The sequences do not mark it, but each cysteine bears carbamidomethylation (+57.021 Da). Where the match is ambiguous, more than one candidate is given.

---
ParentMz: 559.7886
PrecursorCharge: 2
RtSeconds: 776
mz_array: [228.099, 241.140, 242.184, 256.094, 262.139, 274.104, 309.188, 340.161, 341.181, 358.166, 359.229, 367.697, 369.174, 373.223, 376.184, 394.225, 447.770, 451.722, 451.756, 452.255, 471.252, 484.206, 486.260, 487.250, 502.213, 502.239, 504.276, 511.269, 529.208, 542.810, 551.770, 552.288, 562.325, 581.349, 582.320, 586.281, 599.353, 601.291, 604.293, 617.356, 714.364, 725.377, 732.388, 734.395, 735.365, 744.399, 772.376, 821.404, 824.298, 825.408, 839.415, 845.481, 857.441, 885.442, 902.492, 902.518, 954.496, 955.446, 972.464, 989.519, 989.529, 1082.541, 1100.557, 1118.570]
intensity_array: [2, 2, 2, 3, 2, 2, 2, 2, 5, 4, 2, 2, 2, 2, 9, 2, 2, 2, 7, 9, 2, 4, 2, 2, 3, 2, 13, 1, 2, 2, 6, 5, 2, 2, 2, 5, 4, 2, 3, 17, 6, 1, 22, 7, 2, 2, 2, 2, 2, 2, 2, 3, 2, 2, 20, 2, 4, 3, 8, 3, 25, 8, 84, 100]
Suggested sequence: ESGIDLKNDK - firm
Modified residues: none
Monoisotopic mass: 1117.5615 Da
Error: +1.0 ppm
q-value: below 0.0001
Protein's organism: Brucella abortus
Neutral mass: 1117.563 Da
Assigned peaks: 262.14 (y2); 376.18 (y3); 504.28 (y4); 617.36 (y5); 309.19 (y5^2+); 732.39 (y6); 845.48 (y7); 902.49 (y8); 451.76 (y8^2+); 989.53 (y9); 274.10 (b3); 502.21 (b5); 857.44 (b8); 972.46 (b9); 358.17 (y3-18); 486.26 (y4-18); 487.25 (y4-17); 599.35 (y5-18); 714.36 (y6-18); 256.09 (b3-18); 369.17 (b4-18); 484.21 (b5-18); 725.38 (b7-18); 839.42 (b8-18); 955.45 (b9-17); 1118.57 (p)

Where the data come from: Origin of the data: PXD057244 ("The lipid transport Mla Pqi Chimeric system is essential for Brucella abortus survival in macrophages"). The sample is from Brucella abortus. The proteins had been digested by trypsin. Which instrument? timsTOF Pro.